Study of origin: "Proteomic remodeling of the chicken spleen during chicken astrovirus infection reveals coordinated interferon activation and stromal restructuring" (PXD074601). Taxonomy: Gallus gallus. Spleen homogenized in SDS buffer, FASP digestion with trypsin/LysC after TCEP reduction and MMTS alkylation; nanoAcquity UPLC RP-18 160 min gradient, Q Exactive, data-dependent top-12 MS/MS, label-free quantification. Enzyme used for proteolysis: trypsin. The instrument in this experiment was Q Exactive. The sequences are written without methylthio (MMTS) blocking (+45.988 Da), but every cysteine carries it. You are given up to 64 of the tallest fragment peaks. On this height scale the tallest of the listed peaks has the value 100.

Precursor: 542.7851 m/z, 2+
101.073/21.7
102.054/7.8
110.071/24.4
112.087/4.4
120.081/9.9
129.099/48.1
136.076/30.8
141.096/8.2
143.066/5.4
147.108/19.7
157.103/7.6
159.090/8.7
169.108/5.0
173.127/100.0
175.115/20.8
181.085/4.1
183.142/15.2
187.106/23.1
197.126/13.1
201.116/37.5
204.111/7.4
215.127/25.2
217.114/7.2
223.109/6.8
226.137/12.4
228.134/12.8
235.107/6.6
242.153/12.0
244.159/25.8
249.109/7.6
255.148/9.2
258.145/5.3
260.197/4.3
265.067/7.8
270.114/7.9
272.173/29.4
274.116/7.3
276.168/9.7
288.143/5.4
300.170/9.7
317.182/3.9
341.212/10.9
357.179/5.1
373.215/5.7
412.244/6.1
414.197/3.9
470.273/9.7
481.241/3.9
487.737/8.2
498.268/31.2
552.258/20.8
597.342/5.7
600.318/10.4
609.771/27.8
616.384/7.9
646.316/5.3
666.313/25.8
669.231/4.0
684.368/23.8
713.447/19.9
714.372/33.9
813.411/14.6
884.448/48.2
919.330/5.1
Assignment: SIAESVPEPR
Confidence: confident
PTMs: none; Elemental formula: C46H77N13O17; Calculated mass: 1083.5560 Da; Error: -0.4 ppm; Protein match: mannose-1-phosphate guanylyltransferase (GMPPB, A0A8V1ACT2); Protein's organism: Gallus gallus; Measured neutral mass: 1083.556 Da; Residues the ladder does not order: S1-I2, A3-S5, P9-R10
Marked peaks: y2 = 272.173 | y4 = 498.268 | y5 = 597.342 | y8 = 884.448 | b7 = 684.368 | b8 = 813.411 | y2-NH3 = 255.148 | y4-NH3 = 481.241 | a2 = 173.127 | imm R-NH3 = 112.087